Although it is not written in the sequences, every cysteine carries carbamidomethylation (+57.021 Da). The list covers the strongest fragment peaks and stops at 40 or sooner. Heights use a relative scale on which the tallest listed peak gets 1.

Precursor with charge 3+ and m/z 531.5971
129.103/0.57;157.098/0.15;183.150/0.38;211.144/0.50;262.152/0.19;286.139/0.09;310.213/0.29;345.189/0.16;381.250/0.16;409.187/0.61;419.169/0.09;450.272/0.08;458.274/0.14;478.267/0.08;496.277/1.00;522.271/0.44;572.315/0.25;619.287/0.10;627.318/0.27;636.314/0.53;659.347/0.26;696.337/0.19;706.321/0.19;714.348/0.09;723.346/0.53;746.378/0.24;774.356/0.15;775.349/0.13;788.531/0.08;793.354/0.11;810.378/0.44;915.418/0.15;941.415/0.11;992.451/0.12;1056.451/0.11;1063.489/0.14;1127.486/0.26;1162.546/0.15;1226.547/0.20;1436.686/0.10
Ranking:
* GVPLVADMSSNIM[Oxidation]SR - very strong, 99%
PTMs: oxidation on M13 | Calculated mass: 1591.7698 Da | Error: -0.2 ppm | Matched intensity: 90% | Bond coverage: 11 of 14 | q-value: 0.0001 | Stretches of unproven order: G1-V2, P3-L4, S14-R15
Peak labels: [(129.103, "a2"), (157.098, "b2"), (183.150, "int PL-CO"), (211.144, "int PL"), (262.152, "y2"), (286.139, "int VAD"), (310.213, "int VPL"), (345.189, "y3-CH4SO"), (381.250, "int PLVA"), (409.187, "y3"), (458.274, "y4-CH4SO"), (496.277, "int PLVAD"), (522.271, "y4"), (572.315, "y5-CH4SO"), (619.287, "y5-NH3"), (627.318, "int PLVADM"), (636.314, "y5"), (659.347, "y6-CH4SO"), (706.321, "y6-NH3"), (723.346, "y6"), (746.378, "y7-CH4SO"), (793.354, "y7-NH3"), (810.378, "y7"), (941.415, "y8"), (992.451, "y9-CH4SO"), (1056.451, "y9"), (1063.489, "y10-CH4SO"), (1127.486, "y10"), (1162.546, "y11-CH4SO"), (1226.547, "y11"), (1436.686, "y13")]

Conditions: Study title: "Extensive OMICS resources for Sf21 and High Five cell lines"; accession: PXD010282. Organisms in this study: Spodoptera frugiperda and Trichoplusia ni. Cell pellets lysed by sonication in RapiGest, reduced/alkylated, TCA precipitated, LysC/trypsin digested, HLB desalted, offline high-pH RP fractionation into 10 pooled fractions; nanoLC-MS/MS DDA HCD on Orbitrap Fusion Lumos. Sample conditions: strain: High Five; material: cells; extract: tryptic peptides, high pH reversed-phase prefractionated; method: MaxQuant Andromeda peak list, HCD FTMS. Peptides were generated by digestion with trypsin. Charge deconvolution was applied to those fragments whose charge was readable.